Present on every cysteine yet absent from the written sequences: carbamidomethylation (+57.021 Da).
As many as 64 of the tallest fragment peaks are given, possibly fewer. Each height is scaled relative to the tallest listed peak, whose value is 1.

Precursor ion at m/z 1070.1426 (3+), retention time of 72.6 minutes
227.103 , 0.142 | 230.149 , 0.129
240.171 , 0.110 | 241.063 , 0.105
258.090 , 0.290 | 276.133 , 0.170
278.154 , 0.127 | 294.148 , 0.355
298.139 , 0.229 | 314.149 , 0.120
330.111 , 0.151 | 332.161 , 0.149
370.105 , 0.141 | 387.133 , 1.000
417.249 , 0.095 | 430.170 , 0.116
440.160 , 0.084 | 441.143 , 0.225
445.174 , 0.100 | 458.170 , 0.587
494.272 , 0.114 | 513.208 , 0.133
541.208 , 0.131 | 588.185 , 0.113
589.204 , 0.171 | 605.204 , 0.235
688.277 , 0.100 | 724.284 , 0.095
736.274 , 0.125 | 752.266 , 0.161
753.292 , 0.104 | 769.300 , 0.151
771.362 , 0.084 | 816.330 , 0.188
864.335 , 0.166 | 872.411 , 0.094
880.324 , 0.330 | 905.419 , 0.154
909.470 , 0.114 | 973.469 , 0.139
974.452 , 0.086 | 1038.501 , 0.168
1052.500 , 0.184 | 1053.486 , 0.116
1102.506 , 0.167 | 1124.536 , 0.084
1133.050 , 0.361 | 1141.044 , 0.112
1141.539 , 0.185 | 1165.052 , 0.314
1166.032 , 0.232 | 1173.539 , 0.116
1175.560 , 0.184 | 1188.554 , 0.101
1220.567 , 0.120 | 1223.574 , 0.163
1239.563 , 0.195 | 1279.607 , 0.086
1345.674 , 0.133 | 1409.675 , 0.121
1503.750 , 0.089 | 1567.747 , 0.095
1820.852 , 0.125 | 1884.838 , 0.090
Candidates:
1) CPEAM[Oxidation]FQPSFLGMESAGIHETTYNSIM[Oxidation]K, 75%
Peak annotations: 294.148 = y2, 494.272 = y4, 771.362 = y6, 872.411 = y7, 973.469 = y8, 1102.506 = y9, 1239.563 = y10, 1409.675 = y12, 1567.747 = y14, 1884.838 = y17, 1165.052 = y21^2, 258.090 = b2, 387.133 = b3, 458.170 = b4, 605.204 = b5, 752.266 = b6, 880.324 = b7, 230.149 = y2-CH4SO, 909.470 = y8-CH4SO, 1038.501 = y9-CH4SO, 1175.560 = y10-CH4SO, 1345.674 = y12-CH4SO, 1503.750 = y14-CH4SO, 905.419 = y16-H2O^2, 1820.852 = y17-CH4SO, 1133.050 = y21-CH4SO^2, 1220.567 = y22-NH3^2, 440.160 = b4-H2O, 541.208 = b5-CH4SO, 688.277 = b6-CH4SO, 816.330 = b7-CH4SO, 227.103 = PE internal, 276.133 = FQ internal, 298.139 = PEA internal, 314.149 = PSF-H2O internal, 332.161 = PSF internal, 445.174 = PEAM[Oxidation] internal

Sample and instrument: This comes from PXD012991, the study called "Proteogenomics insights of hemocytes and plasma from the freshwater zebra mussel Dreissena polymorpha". Source species: Dreissena polymorpha. The digest was prepared with trypsin. Mass spectrometer used: Q Exactive.